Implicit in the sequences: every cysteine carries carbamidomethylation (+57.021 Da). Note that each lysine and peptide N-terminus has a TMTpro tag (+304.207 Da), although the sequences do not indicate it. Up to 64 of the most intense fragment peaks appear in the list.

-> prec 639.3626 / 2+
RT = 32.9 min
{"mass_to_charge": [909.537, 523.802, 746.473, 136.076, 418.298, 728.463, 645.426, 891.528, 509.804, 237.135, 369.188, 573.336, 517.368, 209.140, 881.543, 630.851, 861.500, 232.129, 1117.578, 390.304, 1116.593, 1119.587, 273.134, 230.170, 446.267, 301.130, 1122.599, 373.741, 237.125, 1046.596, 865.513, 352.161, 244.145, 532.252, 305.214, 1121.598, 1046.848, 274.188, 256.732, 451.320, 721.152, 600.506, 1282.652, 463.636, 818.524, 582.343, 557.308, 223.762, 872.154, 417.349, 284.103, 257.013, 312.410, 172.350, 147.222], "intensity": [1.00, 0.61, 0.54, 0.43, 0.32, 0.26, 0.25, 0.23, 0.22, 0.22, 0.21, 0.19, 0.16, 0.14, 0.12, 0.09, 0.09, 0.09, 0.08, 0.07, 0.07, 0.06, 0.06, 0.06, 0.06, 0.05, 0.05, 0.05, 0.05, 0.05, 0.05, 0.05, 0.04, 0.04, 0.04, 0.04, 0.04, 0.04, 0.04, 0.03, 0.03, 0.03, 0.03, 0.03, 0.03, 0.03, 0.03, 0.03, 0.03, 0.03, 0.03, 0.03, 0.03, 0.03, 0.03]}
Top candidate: IVQTYHVN
Chance of being right: 99%
Modifications: only the fixed ones
Formula: C52[13C]7H93N13[15N]2O16
Calculated mass: 1276.7100 Da
Backbone bonds with an ion: 7 of 7
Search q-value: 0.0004
Protein match: Alpha-actinin-1 (Actn1, Q7TPR4)
Protein positions: 578-585
Peptide ends: one end was not made by the enzyme
Residues the ladder does not order: none
What each peak is: 909.537 = b5, 523.802 = b6++, 746.473 = b4, 136.076 = Imm-Y, 418.298 = b1, 728.463 = b4-H2O, 645.426 = b3, 891.528 = b5-H2O, 237.135 = HV internal, 369.188 = y3, 573.336 = b7++, 517.368 = b2, 209.140 = HV-CO internal, 881.543 = a5, 630.851 = p-NH3++, 232.129 = y2, 390.304 = a1, 273.134 = YH-CO internal, 301.130 = YH internal, 1046.596 = b6, 352.161 = y3-NH3, 532.252 = y4, 305.214 = intact tag

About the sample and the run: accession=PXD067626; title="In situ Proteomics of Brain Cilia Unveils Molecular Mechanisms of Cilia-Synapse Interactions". The sample is from Mus musculus. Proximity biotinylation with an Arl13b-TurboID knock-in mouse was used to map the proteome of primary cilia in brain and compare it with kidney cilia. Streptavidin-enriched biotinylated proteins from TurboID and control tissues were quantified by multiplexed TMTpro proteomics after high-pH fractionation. The protein sample was treated with trypsin for digestion. MS2 fragmentation method: HCD.